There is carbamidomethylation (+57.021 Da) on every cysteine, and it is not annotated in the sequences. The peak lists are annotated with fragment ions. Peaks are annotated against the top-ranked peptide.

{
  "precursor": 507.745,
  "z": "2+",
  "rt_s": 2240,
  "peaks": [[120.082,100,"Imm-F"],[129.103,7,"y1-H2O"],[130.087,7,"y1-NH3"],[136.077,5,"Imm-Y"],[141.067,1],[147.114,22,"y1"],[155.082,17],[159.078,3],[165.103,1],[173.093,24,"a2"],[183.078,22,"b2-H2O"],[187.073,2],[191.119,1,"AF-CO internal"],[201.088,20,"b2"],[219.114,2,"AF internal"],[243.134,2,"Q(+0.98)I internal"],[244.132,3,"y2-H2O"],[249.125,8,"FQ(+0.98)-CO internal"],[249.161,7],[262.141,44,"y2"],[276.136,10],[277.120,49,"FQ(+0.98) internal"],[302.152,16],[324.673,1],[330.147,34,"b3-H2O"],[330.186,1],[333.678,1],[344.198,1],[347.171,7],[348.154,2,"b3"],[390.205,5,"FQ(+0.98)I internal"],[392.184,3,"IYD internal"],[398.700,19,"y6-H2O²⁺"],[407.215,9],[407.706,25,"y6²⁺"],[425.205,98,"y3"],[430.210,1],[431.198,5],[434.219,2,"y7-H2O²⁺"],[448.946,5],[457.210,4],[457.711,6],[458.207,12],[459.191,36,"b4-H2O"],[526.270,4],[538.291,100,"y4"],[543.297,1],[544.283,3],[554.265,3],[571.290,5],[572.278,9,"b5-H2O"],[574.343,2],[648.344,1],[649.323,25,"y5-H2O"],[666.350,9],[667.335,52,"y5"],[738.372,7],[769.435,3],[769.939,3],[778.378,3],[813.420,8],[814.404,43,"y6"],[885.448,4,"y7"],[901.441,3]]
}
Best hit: EAFQ(+0.98)IYDK, probability 0.98
PTMs: deamidation on Q4; Source protein: EF-hand domain-containing protein 1 (EFHC1, Q5JVL4); Location: 581-588; Precursor neutral mass: 1013.475 Da; Order taken from the database: none

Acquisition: This sample is of Homo sapiens origin. Proteins were cut into peptides with trypsin. The spectra were recorded with HCD fragmentation.